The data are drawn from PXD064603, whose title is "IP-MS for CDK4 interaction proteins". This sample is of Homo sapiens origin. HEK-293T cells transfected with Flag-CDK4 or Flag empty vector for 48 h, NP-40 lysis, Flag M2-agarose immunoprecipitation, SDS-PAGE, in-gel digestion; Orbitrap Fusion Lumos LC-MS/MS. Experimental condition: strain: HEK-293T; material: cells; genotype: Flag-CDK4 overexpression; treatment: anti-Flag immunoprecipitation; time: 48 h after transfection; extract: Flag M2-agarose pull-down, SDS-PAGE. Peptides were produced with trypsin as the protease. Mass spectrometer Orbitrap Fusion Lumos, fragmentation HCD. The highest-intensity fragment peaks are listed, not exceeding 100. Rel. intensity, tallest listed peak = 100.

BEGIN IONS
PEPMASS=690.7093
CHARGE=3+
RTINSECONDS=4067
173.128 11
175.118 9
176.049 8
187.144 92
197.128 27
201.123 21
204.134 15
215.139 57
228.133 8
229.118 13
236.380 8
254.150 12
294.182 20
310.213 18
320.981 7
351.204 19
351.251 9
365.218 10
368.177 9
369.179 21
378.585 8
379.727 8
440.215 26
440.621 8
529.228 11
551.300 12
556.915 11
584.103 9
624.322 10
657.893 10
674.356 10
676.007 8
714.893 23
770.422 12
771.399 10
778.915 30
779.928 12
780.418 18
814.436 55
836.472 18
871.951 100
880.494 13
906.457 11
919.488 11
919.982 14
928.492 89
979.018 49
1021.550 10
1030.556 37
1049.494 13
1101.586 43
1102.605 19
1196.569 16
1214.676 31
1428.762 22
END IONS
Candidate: ITLDAQDVLAH[Carbamidomethyl]LVQMAFK
Conf.: fair, 75%
Annotation:
187.144,a2
197.128,b2-H2O
201.123,internal LD-CO
215.139,b2
228.133,internal VQ
229.118,internal LD
294.182,y2
310.213,b3-H2O
365.218,y3
551.300,y9^2
624.322,y5
714.893,y12^2
778.915,y13^2
814.436,y14^2
836.472,y7
871.951,y15^2
919.488,y16-H2O^2
919.982,y16-NH3^2
928.492,y16^2
979.018,y17^2
1030.556,y8
1101.586,y9
1214.676,y10
1428.762,y12